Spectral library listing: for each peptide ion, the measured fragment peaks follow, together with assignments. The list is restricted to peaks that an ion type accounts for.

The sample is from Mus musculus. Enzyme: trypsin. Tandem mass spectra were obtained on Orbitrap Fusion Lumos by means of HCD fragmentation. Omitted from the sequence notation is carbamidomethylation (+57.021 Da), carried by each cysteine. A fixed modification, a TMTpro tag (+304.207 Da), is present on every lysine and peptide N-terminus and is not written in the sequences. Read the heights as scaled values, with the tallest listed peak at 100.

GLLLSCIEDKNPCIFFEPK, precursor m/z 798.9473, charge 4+
120.081	22	Imm-F
230.096	5	internal-PC-28
258.091	14	internal-PC
267.150	8	internal-FF-28
274.690	20	y2^2
277.119	3	internal-FE
295.145	4	internal-FF
305.215	13	cleaved tag
362.236	4	b1
371.175	9	internal-PCI
372.133	3	internal-NPC
451.321	30	y1
475.321	12	b2
518.244	3	internal-PCIF
548.374	100	y2
588.405	34	b3
659.408	11	y3-18
662.380	5	internal-DKN
677.418	7	y3
701.490	22	b4
770.512	7	b5-18
788.524	11	b5
791.422	8	internal-EDKN
824.485	11	y4
869.508	21	b10^2
917.526	4	b11-18^2
926.530	38	b11^2
930.545	3	b6-18
948.553	11	b6
971.550	7	y5
1055.072	6	b13^2
1061.639	3	b7
1190.679	4	b8
1305.711	6	b9
Probability correct: 99%